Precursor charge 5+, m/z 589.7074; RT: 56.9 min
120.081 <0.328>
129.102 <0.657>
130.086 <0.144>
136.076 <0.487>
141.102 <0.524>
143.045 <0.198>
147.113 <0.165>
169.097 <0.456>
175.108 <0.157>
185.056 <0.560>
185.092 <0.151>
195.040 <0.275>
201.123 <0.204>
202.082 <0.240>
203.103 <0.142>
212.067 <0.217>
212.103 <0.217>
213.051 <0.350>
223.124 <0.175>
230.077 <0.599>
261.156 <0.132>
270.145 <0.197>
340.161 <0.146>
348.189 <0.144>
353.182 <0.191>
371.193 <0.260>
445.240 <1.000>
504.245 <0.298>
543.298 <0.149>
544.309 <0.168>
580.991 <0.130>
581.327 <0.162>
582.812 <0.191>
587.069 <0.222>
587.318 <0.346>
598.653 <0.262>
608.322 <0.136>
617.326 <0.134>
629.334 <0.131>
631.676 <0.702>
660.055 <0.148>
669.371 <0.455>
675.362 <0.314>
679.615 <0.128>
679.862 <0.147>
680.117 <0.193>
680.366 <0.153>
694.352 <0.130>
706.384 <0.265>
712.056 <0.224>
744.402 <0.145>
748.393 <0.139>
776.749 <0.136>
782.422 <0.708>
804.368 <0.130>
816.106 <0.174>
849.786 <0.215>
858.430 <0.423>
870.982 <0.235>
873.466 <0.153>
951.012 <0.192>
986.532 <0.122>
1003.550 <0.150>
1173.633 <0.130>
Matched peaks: 147.11: y(1) | 261.16: y(2) | 348.19: y(3) | 445.24: y(4) | 223.12: y(4)^2 | 544.31: y(5) | 858.43: y(9) | 986.53: y(10) | 694.35: y(13)^2 | 598.65: y(16)^3 | 631.68: y(17)^3 | 1003.55: y(18)^2 | 669.37: y(18)^3 | 712.06: y(19)^3 | 782.42: y(21)^3 | 816.11: y(22)^3 | 849.79: y(23)^3 | 873.47: y(24)^3 | 230.08: b(2) | 129.10: y(1)-H2O | 130.09: y(1)-NH3 | 212.07: b(2)-H2O | 213.05: b(2)-NH3 | 202.08: a(2) | 141.10: internal PA-CO | 169.10: internal PA | 175.11: internal TT-CO | 185.09: internal PS | 203.10: internal TT | 212.10: internal NP | 270.15: internal PAT | 340.16: internal PNQ | 371.19: internal PATT
Leading candidate: DNPATTPNQLVLRHC[+57.0215]IQKGGAEVPSNK [high, 99%]
Elemental formula: C124H206N40O41S | Monoisotopic mass: 2943.4985 Da | Error: +0.7 ppm | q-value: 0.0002 | Source protein: F-box-like/WD repeat-containing protein TBL1XR1 (LOC113492719, A0A7E5VCX7) | Residues: 191-217 | Taxon: Trichoplusia ni | Neutral mass: 2943.501 Da | Order not fixed by the main ion series: D1-N2, P7-N8, L12-H14, C15-Q17, G19-E22

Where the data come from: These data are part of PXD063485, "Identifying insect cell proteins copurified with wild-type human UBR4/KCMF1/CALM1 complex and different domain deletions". Material from Trichoplusia ni was analysed. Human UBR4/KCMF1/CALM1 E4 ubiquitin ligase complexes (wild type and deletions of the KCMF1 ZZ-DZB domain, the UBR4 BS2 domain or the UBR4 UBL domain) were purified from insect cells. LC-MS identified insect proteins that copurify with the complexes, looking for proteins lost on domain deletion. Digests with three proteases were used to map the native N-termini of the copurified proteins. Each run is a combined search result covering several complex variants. Experimental condition: strain: High Five cells; material: purified recombinant human UBR4/KCMF1/CALM1 complex with copurified insect proteins; extract: HisTrap affinity and size-exclusion purification. enzyme=Asp-N. The instrument in this experiment was Orbitrap Exploris 480; ions were fragmented by HCD.